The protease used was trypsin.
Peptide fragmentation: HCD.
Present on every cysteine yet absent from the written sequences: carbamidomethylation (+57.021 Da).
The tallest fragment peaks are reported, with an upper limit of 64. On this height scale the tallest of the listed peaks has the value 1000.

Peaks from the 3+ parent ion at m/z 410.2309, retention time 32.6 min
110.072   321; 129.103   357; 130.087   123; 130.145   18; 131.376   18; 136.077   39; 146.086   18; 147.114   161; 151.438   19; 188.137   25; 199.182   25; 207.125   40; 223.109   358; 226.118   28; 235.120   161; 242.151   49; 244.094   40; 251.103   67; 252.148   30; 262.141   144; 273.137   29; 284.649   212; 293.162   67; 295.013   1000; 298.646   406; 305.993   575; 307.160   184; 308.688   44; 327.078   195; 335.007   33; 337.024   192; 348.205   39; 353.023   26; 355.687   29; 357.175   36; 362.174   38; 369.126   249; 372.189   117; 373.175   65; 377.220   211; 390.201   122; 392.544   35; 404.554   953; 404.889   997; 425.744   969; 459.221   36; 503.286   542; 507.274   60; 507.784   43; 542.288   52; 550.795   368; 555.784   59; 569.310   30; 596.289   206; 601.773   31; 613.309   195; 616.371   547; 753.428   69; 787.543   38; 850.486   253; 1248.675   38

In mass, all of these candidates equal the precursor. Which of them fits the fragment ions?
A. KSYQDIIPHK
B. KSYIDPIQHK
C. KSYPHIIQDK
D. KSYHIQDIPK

C

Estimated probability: 99%
Labelled peaks: {"Imm-H": 110.072, "y1-18": 129.103, "y1-17": 130.087, "Imm-Y": 136.077, "y1": 147.114, "a2": 188.137, "internal PH-28": 207.125, "internal SY-28": 223.109, "internal PH": 235.120, "internal IQ": 242.151, "internal QD": 244.094, "internal SY": 251.103, "y4^2": 252.148, "y2": 262.141, "b5-17^2": 298.646, "b5^2": 307.160, "y5^2": 308.688, "internal PHI": 348.205, "b3-17": 362.174, "y3-18": 372.189, "y3-17": 373.175, "y6^2": 377.220, "y3": 390.201, "precursor-17^3": 404.554, "precursor-17^3 13C": 404.889, "y7^2": 425.744, "b4-17": 459.221, "y4": 503.286, "y8^2": 507.274, "y9-17^2": 542.288, "y9^2": 550.795, "b5-17": 596.289, "b5": 613.309, "y5": 616.371, "y6": 753.428, "y7": 850.486}